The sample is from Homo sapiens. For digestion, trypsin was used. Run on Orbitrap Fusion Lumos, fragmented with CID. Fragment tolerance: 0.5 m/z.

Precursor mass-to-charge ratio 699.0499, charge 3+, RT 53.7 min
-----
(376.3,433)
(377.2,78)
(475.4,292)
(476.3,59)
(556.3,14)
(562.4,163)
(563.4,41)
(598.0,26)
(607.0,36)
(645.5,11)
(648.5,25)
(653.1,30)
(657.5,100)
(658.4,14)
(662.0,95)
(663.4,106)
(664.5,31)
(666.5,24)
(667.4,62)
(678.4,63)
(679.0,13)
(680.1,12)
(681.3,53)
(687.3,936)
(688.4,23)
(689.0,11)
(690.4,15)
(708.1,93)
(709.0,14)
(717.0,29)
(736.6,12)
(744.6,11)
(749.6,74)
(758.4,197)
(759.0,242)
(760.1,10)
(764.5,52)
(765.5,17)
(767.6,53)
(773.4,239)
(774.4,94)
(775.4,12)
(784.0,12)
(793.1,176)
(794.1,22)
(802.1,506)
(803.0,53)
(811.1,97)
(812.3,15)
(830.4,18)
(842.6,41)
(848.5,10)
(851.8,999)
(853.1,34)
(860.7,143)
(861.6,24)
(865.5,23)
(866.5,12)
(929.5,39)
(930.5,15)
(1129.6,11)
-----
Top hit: (tmt)-EM(ox)APVPGTTTTTTSVK(tmt)
Reliability: near certain
Runners-up: n/a
Modified residues: a TMT 6/10/11-plex tag on the N-terminus, oxidation on M2 and a TMT 6/10/11-plex tag on K16; Precursor error: -0.3 ppm; Matched intensity: 65%; Cleavages seen: 8 of 15; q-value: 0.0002; Protein: E3 ubiquitin-protein ligase BRE1B (RNF40, O75150); Position in protein: 563-578
Assigned peaks: 376.3 = y(1), 377.2 = y(1) iso1, 475.4 = y(2), 476.3 = y(2) iso1, 562.4 = y(3), 563.4 = y(3) iso1, 607.0 = b(10)-18(2+), 657.5 = b(11)-18(2+), 662.0 = y(11)(2+), 663.4 = y(4), 664.5 = y(4) iso1, 666.5 = b(11)(2+), 708.1 = b(12)-18(2+), 717.0 = b(12)(2+), 758.4 = b(13)-18(2+), 764.5 = y(5), 765.5 = y(5) iso1, 767.6 = b(13)(2+), 773.4 = b(5), 774.4 = b(5) iso1, 802.1 = b(14)-18(2+), 811.1 = b(14)(2+), 851.8 = b(15)-18(2+), 860.7 = b(15)(2+), 865.5 = y(6), 866.5 = y(6) iso1, 1129.6 = b(9)